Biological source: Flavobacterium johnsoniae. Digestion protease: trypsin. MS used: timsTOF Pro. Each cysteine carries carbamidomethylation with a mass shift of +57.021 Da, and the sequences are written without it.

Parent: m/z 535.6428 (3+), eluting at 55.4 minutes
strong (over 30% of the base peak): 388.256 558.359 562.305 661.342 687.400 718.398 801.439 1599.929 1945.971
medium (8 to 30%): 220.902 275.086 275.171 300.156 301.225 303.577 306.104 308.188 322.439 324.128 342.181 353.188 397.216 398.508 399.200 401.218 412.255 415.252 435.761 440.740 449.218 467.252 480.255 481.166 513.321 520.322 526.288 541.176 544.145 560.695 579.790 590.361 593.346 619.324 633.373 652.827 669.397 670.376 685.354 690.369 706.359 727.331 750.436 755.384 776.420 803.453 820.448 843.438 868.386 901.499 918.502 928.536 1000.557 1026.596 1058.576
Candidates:
#1 LPFGFVGTVEGIIQK, probability 0.90
Mass error: +5.7 ppm
Share of listed intensity explained: 45%
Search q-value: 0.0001
Taxon: Flavobacterium johnsoniae
Observed mass: 1603.907 Da
Stretches of unproven order: L1-F5, V6-G7, T8-V9, G11-I12, Q14-K15
Marked peaks:
| m/z | ion |
|---|---|
| 275.171 | y2 |
| 388.256 | y3 |
| 558.359 | y5 |
| 687.400 | y6 |
| 562.305 | b5 |
| 718.398 | b7 |
| 918.502 | b9 |
| 669.397 | y6-H2O |
| 670.376 | y6-NH3 |
| 1026.596 | y10-NH3 |
| 397.216 | b4-H2O |
| 801.439 | b8-H2O |
| 300.156 | int EGI |
| 412.255 | int GIIQ |
| 449.218 | int PFGF |